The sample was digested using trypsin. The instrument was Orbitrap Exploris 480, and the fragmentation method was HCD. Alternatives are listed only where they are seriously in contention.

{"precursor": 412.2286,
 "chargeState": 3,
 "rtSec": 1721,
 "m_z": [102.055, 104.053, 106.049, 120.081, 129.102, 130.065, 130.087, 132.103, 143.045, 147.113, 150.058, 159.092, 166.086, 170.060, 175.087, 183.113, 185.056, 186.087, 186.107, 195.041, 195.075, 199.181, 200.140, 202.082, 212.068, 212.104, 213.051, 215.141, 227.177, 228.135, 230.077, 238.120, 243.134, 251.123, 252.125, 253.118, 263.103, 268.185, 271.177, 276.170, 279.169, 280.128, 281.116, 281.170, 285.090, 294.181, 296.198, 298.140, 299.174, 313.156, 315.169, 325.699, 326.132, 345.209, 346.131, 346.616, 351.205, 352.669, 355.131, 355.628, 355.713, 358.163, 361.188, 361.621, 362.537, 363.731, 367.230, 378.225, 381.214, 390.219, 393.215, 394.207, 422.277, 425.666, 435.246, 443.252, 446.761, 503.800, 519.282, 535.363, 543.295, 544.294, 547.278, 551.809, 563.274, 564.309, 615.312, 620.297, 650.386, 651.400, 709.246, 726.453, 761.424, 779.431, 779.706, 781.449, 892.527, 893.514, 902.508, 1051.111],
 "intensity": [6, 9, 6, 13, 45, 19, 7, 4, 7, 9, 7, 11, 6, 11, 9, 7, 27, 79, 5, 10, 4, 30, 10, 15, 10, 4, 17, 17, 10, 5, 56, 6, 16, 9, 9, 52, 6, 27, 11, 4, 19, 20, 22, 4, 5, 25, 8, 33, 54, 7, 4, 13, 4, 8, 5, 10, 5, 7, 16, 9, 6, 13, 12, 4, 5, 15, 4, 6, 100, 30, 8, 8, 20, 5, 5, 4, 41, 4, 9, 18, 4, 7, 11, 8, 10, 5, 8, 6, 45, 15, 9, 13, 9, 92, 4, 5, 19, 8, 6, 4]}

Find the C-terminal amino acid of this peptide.
K (lysine).

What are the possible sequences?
{"DNIIEDIKFK": "very strong"}

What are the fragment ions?
y1 (147.113); y2 (294.181); y3 (422.277); y4 (535.363); y4++ (268.185); y5 (650.386); y5++ (325.699); y6 (779.431); y6++ (390.219); y7++ (446.761); b2 (230.077); y1-H2O (129.102); y1-NH3 (130.087); y2-H2O (276.170); y6-H2O (761.424); y6-H2O++ (381.214); y9-NH3++ (551.809); b2-H2O (212.068); b2-NH3 (213.051); b3-NH3 (326.132); a2 (202.082); a3 (315.169); IED internal (358.163); imm E (102.055); imm F (120.081)